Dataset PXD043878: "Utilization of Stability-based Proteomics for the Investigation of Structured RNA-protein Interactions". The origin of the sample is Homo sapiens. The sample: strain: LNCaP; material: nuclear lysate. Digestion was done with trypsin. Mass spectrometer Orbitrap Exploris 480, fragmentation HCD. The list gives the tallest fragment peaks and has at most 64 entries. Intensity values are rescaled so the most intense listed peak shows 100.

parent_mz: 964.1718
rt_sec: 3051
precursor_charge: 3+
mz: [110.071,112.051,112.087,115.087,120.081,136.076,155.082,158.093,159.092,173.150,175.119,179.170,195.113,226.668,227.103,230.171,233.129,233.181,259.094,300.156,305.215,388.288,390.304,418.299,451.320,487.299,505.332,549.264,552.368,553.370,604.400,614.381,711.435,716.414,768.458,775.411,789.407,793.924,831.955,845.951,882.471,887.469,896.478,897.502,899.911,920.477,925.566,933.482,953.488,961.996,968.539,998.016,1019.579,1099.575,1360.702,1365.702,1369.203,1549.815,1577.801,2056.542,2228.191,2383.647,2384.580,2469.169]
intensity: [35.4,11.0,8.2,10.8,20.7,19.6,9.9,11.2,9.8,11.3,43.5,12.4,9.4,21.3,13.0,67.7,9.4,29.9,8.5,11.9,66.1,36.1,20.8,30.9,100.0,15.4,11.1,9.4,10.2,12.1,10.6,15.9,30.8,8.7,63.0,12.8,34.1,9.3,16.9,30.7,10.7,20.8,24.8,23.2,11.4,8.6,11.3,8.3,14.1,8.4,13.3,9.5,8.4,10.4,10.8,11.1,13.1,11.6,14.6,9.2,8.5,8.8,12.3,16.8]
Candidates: {"(+304.21)-LSVSGRDENSVELTMAEGPYK(+304.21)": "almost certain"}
Mods: a TMTpro tag on the N-terminus and a TMTpro tag on K21 | Molecular formula: C112[13C]14H206N28[15N]4O42S | Monoisotopic mass: 2889.5039 Da | Share of listed intensity explained: 49% | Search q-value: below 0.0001 | Organism: Homo sapiens | Measured neutral mass: 2889.494 Da | Order not shown by the fragments: S4-D7, E8-E12
Fragment ions: 112.087 -> imm. R-17 | 136.076 -> imm. Y | 155.082 -> int(GP) | 305.215 -> intact tag | 390.304 -> a1 | 418.299 -> b1 | 451.320 -> y1 | 505.332 -> b2 | 604.400 -> b3 | 614.381 -> y2 | 711.435 -> y3 | 768.458 -> y4 | 789.407 -> b12^2 | 845.951 -> b13^2 | 887.469 -> b14-18^2 | 896.478 -> b14^2 | 897.502 -> y5 | 953.488 -> b15-17^2 | 961.996 -> b15^2 | 968.539 -> y6 | 1019.579 -> b7 | 1099.575 -> y7 | 1549.815 -> a12 | 1577.801 -> b12